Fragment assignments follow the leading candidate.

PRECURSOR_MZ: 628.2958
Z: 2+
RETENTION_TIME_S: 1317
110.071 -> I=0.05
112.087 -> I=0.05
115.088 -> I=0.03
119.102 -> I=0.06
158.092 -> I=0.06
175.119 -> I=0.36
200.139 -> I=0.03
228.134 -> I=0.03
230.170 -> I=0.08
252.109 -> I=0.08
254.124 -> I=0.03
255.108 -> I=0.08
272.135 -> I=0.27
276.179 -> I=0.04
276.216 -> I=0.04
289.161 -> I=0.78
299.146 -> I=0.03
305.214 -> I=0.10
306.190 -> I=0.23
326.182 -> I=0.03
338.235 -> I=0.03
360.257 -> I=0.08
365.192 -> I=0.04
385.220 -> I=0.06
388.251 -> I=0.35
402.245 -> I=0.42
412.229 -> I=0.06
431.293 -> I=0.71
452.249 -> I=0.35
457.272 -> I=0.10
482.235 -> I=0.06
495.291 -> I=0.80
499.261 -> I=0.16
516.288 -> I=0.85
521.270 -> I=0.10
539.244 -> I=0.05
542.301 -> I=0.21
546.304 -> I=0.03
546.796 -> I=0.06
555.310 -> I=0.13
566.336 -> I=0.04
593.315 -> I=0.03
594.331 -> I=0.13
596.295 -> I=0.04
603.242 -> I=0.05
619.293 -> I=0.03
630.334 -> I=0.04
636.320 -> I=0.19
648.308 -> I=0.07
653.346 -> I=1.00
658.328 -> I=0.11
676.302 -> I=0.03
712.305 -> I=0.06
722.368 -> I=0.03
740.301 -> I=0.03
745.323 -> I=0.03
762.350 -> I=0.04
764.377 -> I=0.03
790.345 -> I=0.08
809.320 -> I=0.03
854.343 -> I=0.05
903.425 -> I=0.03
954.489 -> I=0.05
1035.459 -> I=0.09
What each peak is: 175.12 = y1+ | 289.16 = y2+ | 402.25 = y3+ | 516.29 = y4+ | 653.35 = y5+ | 452.25 = b1+ | 603.24 = b2+ | 740.30 = b3+ | 854.34 = b4+ | 158.09 = y1-NH3+ | 272.14 = y2-NH3+ | 385.22 = y3-NH3+ | 499.26 = y4-NH3+ | 636.32 = y5-NH3+ | 539.24 = b2-CH4SO+ | 676.30 = b3-CH4SO+ | 790.35 = b4-CH4SO+ | 903.43 = b5-CH4SO+ | 712.31 = a3+ | 596.30 = parent-CH4SO++ | 619.29 = parent-H2O++ | 200.14 = int(NI-CO) | 228.13 = int(NI) | 252.11 = int(HN) | 365.19 = int(HNI) | 110.07 = imm H | 112.09 = imm R-NH3 | 305.21 = intact tag
Candidates:
* (tmtpro)-M(ox)C(triox)HNINR, probability 0.90
Formula: C42[13C]7H83N15[15N]2O17S2 | Calculated monoisotopic mass: 1254.5770 Da | Matched intensity: 57% | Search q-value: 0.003 | Order taken from the database: none

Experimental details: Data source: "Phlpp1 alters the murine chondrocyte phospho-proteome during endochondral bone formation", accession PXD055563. Sampled organism(s): Mus musculus. Sample details: material: chondrocytes; extract: total protein (unenriched); fraction: 03. The digesting enzyme was trypsin. Instrument of acquisition: Orbitrap Fusion Lumos.